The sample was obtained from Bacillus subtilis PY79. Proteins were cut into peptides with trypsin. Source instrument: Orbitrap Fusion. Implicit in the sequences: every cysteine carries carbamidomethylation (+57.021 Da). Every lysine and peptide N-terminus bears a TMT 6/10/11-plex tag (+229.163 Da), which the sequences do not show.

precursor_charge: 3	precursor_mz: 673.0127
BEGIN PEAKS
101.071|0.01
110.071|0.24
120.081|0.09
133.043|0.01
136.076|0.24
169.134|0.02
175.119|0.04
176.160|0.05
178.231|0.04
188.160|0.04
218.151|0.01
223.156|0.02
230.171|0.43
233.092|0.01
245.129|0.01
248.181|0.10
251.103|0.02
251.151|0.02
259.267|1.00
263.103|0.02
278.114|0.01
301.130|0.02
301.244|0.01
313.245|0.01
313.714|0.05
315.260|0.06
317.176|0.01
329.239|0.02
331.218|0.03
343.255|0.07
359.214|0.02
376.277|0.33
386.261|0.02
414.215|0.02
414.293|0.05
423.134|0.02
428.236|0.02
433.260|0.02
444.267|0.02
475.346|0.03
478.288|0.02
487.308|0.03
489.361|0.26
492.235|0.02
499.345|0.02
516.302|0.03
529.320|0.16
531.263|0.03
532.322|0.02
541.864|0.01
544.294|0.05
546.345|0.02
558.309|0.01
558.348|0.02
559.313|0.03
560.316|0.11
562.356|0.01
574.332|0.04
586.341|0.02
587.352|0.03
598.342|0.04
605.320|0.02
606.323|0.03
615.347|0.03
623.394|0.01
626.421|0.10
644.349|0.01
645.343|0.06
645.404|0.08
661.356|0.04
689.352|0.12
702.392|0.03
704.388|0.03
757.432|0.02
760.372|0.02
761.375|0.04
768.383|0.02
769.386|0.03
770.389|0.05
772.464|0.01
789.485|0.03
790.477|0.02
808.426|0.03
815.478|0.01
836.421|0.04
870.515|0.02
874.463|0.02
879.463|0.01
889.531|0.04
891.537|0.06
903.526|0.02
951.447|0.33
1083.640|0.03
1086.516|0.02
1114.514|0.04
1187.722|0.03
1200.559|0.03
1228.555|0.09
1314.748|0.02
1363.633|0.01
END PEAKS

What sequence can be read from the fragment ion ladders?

Precursor (3+) at m/z 673.0127: neutral mass 2016.016 Da.

y series (read from the C-terminus; start 19.018, water plus a proton):
y1 376.277: +357.259 = K(+229.16)
y2 489.361: +113.084 = L/I
y3 626.421: +137.060 = H
y4 789.485: +163.064 = Y
y5 903.526: +114.041 = N
Gap from the last y ion to MH+: 1113.50 = an unresolved gap

Reading the b ions from the N-terminus, with a proton (1.007) as the start:
b1 343.255: +342.248 = L/I with the terminal +229.16
b2 414.293: +71.038 = A
b3 529.320: +115.027 = D
b4 689.352: +160.032 = C(+57.02)
b5 836.421: +147.069 = F
b6 951.447: +115.026 = D
b7 1114.514: +163.067 = Y
b8 1228.555: +114.041 = N

With a calculated mass of 2016.018 Da, IADCFDYNYHLK is the matched peptide. Caveat: nothing in these steps tells L from I.

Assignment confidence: firm
Labelled peaks: 376.277 = y1 +K, 489.361 = y2 +L, 626.421 = y3 +H, 313.714 = y3(2+), 789.485 = y4 +Y, 903.526 = y5 +N, 343.255 = b1 +I, 414.293 = b2 +A, 529.320 = b3 +D, 689.352 = b4 +C, 836.421 = b5 +F, 951.447 = b6 +D, 1114.514 = b7 +Y, 1228.555 = b8 +N, 772.464 = y4-NH3, 315.260 = a1, 661.356 = a4, 808.426 = a5, 1086.516 = a7, 1200.559 = a8, 414.215 = int(YHL), 423.134 = int(DCF), 110.071 = immonium H, 120.081 = immonium F, 133.043 = immonium C(cam), 136.076 = immonium Y, 230.171 = intact tag